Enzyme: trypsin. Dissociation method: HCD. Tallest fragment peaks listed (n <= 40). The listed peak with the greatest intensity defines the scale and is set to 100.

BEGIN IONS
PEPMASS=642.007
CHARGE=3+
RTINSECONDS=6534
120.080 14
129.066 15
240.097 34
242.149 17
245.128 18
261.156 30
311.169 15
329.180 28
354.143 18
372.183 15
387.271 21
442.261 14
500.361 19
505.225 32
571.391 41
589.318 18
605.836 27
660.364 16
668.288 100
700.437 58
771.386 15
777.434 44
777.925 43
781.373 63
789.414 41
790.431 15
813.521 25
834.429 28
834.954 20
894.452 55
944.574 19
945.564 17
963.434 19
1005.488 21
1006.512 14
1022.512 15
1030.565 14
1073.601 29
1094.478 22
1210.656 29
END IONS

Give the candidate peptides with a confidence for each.
LSQLFAEIQLIYDENK (99%)

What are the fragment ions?
261.156 [y2] | 505.225 [y4] | 668.288 [y5] | 781.373 [y6] | 894.452 [y7] | 1022.512 [y8] | 329.180 [b3] | 442.261 [b4] | 660.364 [b6] | 789.414 [b7] | 1030.565 [b9] | 372.183 [y3-H2O] | 1005.488 [y8-NH3] | 311.169 [b3-H2O] | 242.149 [internal QL] | 120.080 [imm F]

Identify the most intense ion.
The signal at m/z 668.288 is annotated y5: the last 5 residues (YDENK), charge 1+.

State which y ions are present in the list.
y2, y4, y5, y6, y7 and y8.

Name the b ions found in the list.
b3, b4, b6, b7 and b9.